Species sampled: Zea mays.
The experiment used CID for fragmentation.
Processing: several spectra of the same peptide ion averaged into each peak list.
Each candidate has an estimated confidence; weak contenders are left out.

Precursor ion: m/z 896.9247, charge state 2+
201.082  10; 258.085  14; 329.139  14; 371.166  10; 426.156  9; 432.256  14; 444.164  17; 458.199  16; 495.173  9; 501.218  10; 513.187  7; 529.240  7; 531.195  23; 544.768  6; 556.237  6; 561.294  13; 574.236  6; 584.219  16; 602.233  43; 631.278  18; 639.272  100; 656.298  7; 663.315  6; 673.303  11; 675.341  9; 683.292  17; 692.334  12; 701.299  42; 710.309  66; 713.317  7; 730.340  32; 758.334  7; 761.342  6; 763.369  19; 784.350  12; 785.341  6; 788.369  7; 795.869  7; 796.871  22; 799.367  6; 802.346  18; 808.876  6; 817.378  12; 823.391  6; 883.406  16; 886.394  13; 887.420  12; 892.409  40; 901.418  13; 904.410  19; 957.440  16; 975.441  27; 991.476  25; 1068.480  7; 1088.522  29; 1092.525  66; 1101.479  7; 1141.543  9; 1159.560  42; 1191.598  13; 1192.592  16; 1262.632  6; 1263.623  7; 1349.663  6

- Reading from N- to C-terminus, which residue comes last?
  Lysine [K].

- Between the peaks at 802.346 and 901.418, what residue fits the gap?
  Peak-to-peak difference 99.072; matches valine (V), residue mass 99.068.

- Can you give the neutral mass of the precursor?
  1791.835 Da; that is (m/z − 1.00728) times 2.

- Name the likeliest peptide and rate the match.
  {"AEAGDSAVTVEAMEWVK": "99%"}

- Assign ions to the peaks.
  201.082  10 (b2); 258.085  14 (?); 329.139  14 (b4); 371.166  10 (?); 426.156  9 (b5-H2O); 432.256  14 (y3); 444.164  17 (b5); 458.199  16 (?); 495.173  9 (?); 501.218  10 (?); 513.187  7 (b6-H2O); 529.240  7 (?); 531.195  23 (b6); 544.768  6 (?); 556.237  6 (?); 561.294  13 (y4); 574.236  6 (a7); 584.219  16 (b7-H2O); 602.233  43 (b7); 631.278  18 (?); 639.272  100 (?); 656.298  7 (?); 663.315  6 (?); 673.303  11 (a8); 675.341  9 (y12^2+); 683.292  17 (b8-H2O); 692.334  12 (y5); 701.299  42 (b8); 710.309  66 (?); 713.317  7 (?); 730.340  32 (?); 758.334  7 (?); 761.342  6 (y14^2+); 763.369  19 (y6); 784.350  12 (b9-H2O); 785.341  6 (b9-H2O isotope); 788.369  7 (y15-NH3^2+); 795.869  7 (?); 796.871  22 (y15^2+); 799.367  6 (?); 802.346  18 (b9); 808.876  6 (?); 817.378  12 (?); 823.391  6 (?); 883.406  16 (b10-H2O); 886.394  13 (?); 887.420  12 (?); 892.409  40 (y7); 901.418  13 (b10); 904.410  19 (?); 957.440  16 (?); 975.441  27 (?); 991.476  25 (y8); 1068.480  7 (?); 1088.522  29 (?); 1092.525  66 (y9); 1101.479  7 (b12); 1141.543  9 (?); 1159.560  42 (?); 1191.598  13 (y10); 1192.592  16 (y10 isotope); 1262.632  6 (y11); 1263.623  7 (y11 isotope); 1349.663  6 (y12)

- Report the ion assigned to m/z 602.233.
  mz=602.233; ion=b7; description=the first 7 residues (AEAGDSA), charge 1+

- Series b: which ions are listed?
  b2, b4, b5, b6, b7, b8, b9, b10 and b12.